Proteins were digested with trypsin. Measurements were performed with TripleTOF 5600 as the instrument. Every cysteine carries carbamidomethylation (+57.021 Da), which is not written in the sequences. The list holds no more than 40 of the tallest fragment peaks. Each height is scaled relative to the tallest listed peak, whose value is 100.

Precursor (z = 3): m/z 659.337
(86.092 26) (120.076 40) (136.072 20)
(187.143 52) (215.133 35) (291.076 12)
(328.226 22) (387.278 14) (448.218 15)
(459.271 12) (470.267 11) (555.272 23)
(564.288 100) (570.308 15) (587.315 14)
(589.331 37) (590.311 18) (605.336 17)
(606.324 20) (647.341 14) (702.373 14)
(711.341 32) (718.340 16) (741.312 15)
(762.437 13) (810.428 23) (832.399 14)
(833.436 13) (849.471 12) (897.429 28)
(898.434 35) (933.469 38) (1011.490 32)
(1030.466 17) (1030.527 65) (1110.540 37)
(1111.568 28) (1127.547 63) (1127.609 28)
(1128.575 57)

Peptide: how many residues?
The peptide is 17 residues long.

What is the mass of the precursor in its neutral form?
The calculation (m/z − 1.00728) × 3 returns 1974.989 Da.

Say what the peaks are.
y3 387.278
y5 589.331
y8 933.469
y9 1030.527
y10 1127.547
y10++ 564.288
b3 328.226
b5 605.336
b6 702.373
b7 849.471
y10-NH3 1110.540
b5-H2O 587.315
a2 187.143

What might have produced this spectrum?
- TLLYNPFPPTNESDVIR (confident)

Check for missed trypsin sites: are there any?
Zero.